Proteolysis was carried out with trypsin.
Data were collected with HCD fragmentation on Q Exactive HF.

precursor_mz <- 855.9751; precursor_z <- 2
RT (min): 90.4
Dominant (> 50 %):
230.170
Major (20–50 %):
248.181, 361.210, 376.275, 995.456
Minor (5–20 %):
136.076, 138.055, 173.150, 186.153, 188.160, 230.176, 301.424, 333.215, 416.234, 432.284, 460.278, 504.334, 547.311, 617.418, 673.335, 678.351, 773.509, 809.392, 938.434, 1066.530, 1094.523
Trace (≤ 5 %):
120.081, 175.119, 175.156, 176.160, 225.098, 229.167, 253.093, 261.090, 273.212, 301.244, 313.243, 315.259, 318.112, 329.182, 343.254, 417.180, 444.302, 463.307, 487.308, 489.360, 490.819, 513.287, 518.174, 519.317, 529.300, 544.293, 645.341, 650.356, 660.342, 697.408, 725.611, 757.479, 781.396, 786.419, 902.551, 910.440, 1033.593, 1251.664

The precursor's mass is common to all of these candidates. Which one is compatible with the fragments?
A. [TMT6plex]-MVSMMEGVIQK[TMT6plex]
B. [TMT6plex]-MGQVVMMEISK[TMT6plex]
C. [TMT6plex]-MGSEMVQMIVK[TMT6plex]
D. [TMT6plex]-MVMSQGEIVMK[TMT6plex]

Answer: A

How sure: very high
Peak assignments:
230.170  intact tag
261.090  internal ME
318.112  internal MEG
333.215  a1
361.210  b1
376.275  y1
417.180  internal MEGV
432.284  a2
460.278  b2
487.308  y2-NH3
504.334  y2
519.317  a3
529.300  b3-H2O
547.311  b3
617.418  y3
650.356  a4
660.342  b4-H2O
678.351  b4
773.509  y5
781.396  a5
809.392  b5
902.551  y6
910.440  a6
938.434  b6
995.456  b7
1033.593  y7
1066.530  a8
1094.523  b8
1251.664  y9